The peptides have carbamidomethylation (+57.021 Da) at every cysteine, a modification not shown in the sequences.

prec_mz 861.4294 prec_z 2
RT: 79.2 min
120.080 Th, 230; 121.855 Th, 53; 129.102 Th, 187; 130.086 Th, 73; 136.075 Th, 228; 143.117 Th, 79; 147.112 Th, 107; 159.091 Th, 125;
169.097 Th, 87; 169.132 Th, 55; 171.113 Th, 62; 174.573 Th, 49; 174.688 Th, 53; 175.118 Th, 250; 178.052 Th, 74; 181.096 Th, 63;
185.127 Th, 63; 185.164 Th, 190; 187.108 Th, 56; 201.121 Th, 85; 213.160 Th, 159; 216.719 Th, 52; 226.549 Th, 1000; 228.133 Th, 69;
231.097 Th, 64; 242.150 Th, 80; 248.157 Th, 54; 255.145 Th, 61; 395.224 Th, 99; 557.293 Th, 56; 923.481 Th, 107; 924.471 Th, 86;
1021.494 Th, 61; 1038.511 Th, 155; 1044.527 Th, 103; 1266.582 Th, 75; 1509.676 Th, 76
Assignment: VIGNNWDGSDLGVFTK (0.90)
Elemental formula: C77H116N20O25
Monoisotopic mass: 1720.8420 Da
Precursor error: +1.3 ppm
Share of listed intensity explained: 36%
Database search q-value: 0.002
Fragment assignments: 147.112 -> y1; 248.157 -> y2; 395.224 -> y3; 923.481 -> y9; 1038.511 -> y10; 1509.676 -> y14; 213.160 -> b2; 129.102 -> y1-H2O; 130.086 -> y1-NH3; 1021.494 -> y10-NH3; 185.164 -> a2; 120.080 -> immonium F; 159.091 -> immonium W

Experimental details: The sample: material: tomb wall material. Enzyme used for proteolysis: trypsin. Data were collected on Orbitrap Exploris 480.